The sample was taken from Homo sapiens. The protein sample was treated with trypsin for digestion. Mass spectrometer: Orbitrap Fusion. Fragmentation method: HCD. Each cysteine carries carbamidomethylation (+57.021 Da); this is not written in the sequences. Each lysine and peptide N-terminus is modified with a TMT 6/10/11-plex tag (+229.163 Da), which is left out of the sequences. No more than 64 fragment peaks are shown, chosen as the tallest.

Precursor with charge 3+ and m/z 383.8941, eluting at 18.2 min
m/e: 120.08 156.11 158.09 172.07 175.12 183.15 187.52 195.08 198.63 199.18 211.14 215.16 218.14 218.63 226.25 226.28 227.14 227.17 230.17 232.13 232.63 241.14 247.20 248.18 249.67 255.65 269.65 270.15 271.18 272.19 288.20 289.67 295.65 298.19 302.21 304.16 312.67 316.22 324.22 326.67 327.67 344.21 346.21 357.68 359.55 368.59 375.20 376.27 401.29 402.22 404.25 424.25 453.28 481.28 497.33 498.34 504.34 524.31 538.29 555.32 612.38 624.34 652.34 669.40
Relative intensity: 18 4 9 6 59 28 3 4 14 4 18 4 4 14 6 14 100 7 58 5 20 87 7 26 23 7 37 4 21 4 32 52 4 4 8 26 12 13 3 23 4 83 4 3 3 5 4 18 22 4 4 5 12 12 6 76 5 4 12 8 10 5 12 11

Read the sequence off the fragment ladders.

The precursor is at m/z 383.8941, its charge is 3+, and its neutral mass is 1148.660 Da.

y series, read from the C-terminus, beginning at water plus a proton (19.018):
y1 175.12: +156.10 = R
y2 288.20: +113.08 = L/I
y3 401.29: +113.09 = L/I
y4 498.34: +97.05 = P
y5 612.38: +114.04 = N
y6 669.40: +57.02 = G
The gap from the last y ion to the whole peptide (MH+) is 480.27, which corresponds to maybe H + N, after taking off the terminal +229.16; order not shown

The b ladder begins at 1.007 (a proton) and is read from the N-terminus:
b1 344.21: +343.20 = N with the terminal +229.16
b2 481.28: +137.07 = H
b3 538.29: +57.01 = G
b4 652.34: +114.05 = N

The peptide NHGNPIIR is the match, with a theoretical mass of 1148.662 Da. The ladders do not distinguish L from I.

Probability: 0.99
Explained peaks:
ion	m/z
y1 +R	175.12
y2 +I	288.20
y3 +I	401.29
y4 +P	498.34
y4^2+	249.67
y5 +N	612.38
y6 +G	669.40
b1 +N	344.21
b2 +H	481.28
b2^2+	241.14
b3 +G	538.29
b3^2+	269.65
b4 +N	652.34
b4^2+	326.67
b5^2+ +P	375.20
y1-NH3	158.09
y2-NH3	271.18
b2-H2O^2+	232.13
b2-NH3^2+	232.63
a1	316.22
a2	453.28
a4	624.34
int(GN)	172.07
int(PI-CO)	183.15
int(PI)	211.14
cleaved tag	230.17